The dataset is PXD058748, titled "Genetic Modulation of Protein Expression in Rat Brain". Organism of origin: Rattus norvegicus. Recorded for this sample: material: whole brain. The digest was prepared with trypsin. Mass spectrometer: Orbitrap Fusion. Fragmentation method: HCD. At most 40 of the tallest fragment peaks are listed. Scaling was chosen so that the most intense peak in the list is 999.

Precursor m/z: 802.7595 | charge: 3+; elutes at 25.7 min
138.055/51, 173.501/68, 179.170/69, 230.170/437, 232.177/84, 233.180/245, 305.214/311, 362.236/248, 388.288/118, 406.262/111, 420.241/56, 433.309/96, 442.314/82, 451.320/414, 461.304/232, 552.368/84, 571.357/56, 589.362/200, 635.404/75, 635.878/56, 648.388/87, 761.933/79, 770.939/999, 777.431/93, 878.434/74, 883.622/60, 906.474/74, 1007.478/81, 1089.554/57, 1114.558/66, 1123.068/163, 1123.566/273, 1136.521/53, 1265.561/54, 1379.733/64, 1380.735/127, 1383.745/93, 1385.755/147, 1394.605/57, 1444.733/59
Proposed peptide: (tmtpro)-GVQC(cam)EEEEEEK(tmtpro)K(tmtpro)
Estimated confidence: confident
Formula: C83[13C]21H171N19[15N]6O36S
Error: +0.0 ppm
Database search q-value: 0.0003
Protein: Gephyrin (Gphn, Q03555)
Observed mass: 2405.257 Da
Stretches of unproven order: C4-E5
Explained peaks: 451.320 -> y1; 305.214 -> cleaved tag; 362.236 -> b1; 461.304 -> b2; 589.362 -> b3; 433.309 -> a2; 442.314 -> y2++; 1007.478 -> b6; 878.434 -> b5; 883.622 -> y2; 1394.605 -> b9; 635.878 -> y5++; 571.357 -> y4++; 1265.561 -> b8; 1136.521 -> b7